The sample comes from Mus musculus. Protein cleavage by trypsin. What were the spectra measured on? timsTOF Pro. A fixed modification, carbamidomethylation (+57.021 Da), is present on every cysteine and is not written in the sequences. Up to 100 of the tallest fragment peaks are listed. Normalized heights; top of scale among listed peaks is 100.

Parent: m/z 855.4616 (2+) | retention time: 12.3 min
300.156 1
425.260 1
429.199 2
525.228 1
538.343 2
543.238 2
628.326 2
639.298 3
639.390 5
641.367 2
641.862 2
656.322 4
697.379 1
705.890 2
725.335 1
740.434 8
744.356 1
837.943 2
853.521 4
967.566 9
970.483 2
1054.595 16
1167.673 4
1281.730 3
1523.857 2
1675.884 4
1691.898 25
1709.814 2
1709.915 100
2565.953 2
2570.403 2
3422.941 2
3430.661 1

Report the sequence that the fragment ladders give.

For the precursor at m/z 855.4616 in charge state 2+, the neutral mass is 1708.909 Da.

y series, read from the C-terminus, starting from water plus a proton (19.018):
y? 425.260: +406.242 = a gap, left open
y? 538.343: +113.083 = L/I
y? 639.390: +101.047 = T
y? 740.434: +101.044 = T
y? 853.521: +113.087 = L/I
y? 967.566: +114.045 = N
y? 1054.595: +87.029 = S
y? 1167.673: +113.078 = L/I
y? 1281.730: +114.057 = N
y? 1523.857: +242.127 = a gap (could be E + L/I, or K + N, in either order)
Between the last y ion and the whole peptide (MH+): 186.06 = a gap (could be A + D, or E + G, in either order)

The b ions, taken from the N-terminus, build up from a proton (1.007):
b? 300.156: +299.149 = a gap (could be L/I + W, in either order)
b? 429.199: +129.043 = E
b? 543.238: +114.039 = N
b? 656.322: +113.084 = L/I
b? 970.483: +314.161 = a gap (could be K + W, in either order)

The complement of y 1523.857 lies 113.09 from b 300.156: L/I

That gives <gap 186.06>LENLSNLTTL<gap 406.242>; these steps do not settle the rest. Mass does not tell L from I, so L stands for either.

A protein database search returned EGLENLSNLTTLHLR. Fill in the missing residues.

Gap 186.06 -> EG (186.064)
Gap 406.242 -> HLR (406.244)
Whole peptide: calculated 1708.911 Da, measured 1708.909.

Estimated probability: 0.99
What each peak is:
mz,ion
300.16,b3
425.26,y3
429.20,b4
525.23,b5-H2O
538.34,y4
543.24,b5
628.33,a6
639.30,b6-NH3
639.39,y5
641.37,y11²⁺
656.32,b6
697.38,y12-NH3²⁺
705.89,y12²⁺
725.34,b7-H2O
740.43,y6
853.52,y7
967.57,y8
970.48,b9
1054.60,y9
1167.67,y10
1281.73,y11
1523.86,y13
1709.92,parent